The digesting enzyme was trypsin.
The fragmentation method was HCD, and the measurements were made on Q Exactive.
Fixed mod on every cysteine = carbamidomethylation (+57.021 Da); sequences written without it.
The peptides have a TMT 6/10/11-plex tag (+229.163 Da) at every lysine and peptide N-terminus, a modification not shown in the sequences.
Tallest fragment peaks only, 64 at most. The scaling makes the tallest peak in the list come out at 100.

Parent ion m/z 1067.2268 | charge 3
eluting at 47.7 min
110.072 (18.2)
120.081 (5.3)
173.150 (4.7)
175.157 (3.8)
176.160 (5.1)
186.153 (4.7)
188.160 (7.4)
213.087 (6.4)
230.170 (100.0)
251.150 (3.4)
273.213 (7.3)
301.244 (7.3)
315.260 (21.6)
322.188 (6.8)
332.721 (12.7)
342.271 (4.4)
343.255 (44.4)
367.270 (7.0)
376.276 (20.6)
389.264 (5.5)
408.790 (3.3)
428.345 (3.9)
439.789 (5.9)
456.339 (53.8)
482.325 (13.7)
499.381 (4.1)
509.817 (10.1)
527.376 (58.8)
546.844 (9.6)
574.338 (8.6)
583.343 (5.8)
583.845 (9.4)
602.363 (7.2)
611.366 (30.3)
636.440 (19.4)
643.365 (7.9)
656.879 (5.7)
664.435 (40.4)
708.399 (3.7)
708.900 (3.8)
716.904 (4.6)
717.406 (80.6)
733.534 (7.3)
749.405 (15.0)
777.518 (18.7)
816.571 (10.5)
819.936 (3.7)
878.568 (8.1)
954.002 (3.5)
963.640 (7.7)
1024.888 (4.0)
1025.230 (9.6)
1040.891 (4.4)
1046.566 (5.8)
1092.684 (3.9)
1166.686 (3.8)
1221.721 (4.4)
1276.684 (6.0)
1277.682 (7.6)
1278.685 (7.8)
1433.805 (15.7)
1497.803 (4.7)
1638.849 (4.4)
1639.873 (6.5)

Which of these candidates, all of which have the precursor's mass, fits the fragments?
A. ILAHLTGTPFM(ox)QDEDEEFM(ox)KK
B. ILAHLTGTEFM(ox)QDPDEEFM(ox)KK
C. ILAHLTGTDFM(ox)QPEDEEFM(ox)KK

Final answer: B, ILAHLTGTEFM(ox)QDPDEEFM(ox)KK. Matched b and y ions per candidate: 13 for A, 17 for B and 13 for C.

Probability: 99%
Peaks accounted for: whole tag 230.170, y8-CH4SO^2 717.406, b3 527.376, b2 456.339, b1 343.255, b4 664.435, y6-CH4SO^2 611.366, a1 315.260, y1 376.276, a4 636.440, b5 777.518, imm. H 110.072, y8-CH4SO 1433.805, y8^2 749.405, b4^2 332.721, y3-CH4SO 816.571, b8-H2O^2 509.817, b9-H2O^2 574.338, b6 878.568, y6^2 643.365, y4-CH4SO 963.640, y2 733.534, y2^2 367.270, int(LAH) 322.188, int(DP) 213.087, b6^2 439.789, b9^2 583.343, b10^2 656.879, b5^2 389.264, imm. F 120.081, y8 1497.803, y6-CH4SO 1221.721, a3 499.381, y5-CH4SO 1092.684, a2 428.345, int(HL) 251.150